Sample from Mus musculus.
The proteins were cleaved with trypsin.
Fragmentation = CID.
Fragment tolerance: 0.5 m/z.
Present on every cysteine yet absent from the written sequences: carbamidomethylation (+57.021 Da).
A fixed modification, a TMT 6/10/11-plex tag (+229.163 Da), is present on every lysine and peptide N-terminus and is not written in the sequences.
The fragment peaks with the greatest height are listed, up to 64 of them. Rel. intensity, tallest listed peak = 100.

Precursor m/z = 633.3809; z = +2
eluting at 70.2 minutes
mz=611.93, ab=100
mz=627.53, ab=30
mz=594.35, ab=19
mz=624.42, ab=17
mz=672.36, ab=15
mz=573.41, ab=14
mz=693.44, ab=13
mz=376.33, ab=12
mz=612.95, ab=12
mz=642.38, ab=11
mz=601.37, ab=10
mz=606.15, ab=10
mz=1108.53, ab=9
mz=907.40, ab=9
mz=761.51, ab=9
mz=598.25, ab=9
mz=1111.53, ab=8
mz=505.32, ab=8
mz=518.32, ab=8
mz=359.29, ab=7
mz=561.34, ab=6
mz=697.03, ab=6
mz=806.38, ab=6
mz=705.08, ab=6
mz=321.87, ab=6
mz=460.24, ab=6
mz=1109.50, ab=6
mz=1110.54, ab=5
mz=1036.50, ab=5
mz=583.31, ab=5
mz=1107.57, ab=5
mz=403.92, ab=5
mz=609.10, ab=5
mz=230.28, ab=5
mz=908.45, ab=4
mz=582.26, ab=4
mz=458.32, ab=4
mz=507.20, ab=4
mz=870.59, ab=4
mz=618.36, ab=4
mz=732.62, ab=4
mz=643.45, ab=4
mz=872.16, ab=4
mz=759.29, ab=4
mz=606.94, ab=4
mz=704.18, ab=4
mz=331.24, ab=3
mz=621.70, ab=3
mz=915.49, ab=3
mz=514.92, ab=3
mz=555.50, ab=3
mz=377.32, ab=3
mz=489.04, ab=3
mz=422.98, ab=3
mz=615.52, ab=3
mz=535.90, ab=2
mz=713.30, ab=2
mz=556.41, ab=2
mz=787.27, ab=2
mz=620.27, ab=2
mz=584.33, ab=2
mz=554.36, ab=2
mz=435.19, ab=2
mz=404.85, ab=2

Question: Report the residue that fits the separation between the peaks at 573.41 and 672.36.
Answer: That is a gap of 98.95, so it matches valine (V) (residue mass 99.07).

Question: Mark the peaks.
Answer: y3 at 594.35, precursor-H2O++ at 624.42, b4 at 672.36, b3 at 573.41, y4 at 693.44, y1 at 376.33, y6 at 907.40, y5 at 806.38, b2 at 460.24, y6 13C at 908.45, y2 at 507.20, a1 at 331.24, y1 13C at 377.32

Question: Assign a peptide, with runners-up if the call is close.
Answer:
* ETLVSMK 99%

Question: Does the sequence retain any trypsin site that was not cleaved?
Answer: Missed cleavages: none.

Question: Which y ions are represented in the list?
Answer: y1, y2, y3, y4, y5 and y6.

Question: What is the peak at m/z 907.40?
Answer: Peak m/z 907.40 -> y6: the last 6 residues (TLVSMK), charge 1+.

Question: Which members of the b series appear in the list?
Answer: b2, b3 and b4.